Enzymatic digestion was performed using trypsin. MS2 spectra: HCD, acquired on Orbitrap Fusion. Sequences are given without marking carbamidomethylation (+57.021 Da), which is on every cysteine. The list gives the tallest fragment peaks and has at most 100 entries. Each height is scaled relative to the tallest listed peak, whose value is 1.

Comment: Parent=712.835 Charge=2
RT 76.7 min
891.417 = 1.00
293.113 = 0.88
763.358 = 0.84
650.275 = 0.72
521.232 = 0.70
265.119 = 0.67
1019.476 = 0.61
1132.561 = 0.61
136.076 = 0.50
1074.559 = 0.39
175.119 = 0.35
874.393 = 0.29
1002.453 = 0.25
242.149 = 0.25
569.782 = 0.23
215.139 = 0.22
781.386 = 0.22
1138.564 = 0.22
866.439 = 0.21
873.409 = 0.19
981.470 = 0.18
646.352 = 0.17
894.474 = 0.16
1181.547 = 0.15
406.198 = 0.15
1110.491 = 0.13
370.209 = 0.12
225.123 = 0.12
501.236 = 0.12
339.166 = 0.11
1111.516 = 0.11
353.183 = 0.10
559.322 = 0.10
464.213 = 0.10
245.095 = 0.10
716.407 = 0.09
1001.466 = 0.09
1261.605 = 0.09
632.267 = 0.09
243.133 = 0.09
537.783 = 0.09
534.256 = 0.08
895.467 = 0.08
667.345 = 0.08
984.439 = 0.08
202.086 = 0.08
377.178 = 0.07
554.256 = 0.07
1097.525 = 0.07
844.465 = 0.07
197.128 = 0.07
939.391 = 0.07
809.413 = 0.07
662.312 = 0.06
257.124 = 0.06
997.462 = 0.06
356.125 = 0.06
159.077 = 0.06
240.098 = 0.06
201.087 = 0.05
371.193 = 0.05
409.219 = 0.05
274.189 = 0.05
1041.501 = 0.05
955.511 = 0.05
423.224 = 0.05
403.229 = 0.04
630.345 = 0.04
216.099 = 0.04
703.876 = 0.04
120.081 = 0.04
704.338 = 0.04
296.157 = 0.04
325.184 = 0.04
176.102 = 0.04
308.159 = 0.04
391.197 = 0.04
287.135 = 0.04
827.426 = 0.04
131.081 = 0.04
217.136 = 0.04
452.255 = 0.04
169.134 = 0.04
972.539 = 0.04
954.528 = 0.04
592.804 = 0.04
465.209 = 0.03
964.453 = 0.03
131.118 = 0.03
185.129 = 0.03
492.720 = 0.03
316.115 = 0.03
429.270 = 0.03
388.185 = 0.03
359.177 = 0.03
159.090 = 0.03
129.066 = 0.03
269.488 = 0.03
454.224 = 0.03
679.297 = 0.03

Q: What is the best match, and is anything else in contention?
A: YELQQLEGSSDR
Chance of being right: 99%

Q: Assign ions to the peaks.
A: 136.076 = imm(Y) | 175.119 = y1 | 242.149 = int LQ | 257.124 = int QQ | 265.119 = a2 | 293.113 = b2 | 353.183 = int ELQ-H2O | 370.209 = int LQQ | 371.193 = int ELQ | 377.178 = y3 | 388.185 = b3-H2O | 406.198 = b3 | 464.213 = y4 | 501.236 = y9-H2O^2 | 521.232 = y5 | 534.256 = b4 | 632.267 = y6-H2O | 650.275 = y6 | 662.312 = b5 | 763.358 = y7 | 873.409 = y8-H2O | 874.393 = y8-NH3 | 891.417 = y8 | 1001.466 = y9-H2O | 1002.453 = y9-NH3 | 1019.476 = y9 | 1132.561 = y10 | 1261.605 = y11
Likely co-fragmented peptide: ELAEDGYSGVEVR (2+, m/z 712.34): 243.133 = b2 | 274.189 = y2 | 403.229 = y3 | 559.322 = y5 | 646.352 = y6 | 809.413 = y7 | 866.439 = y8 | 981.470 = y9 | 1181.547 = y11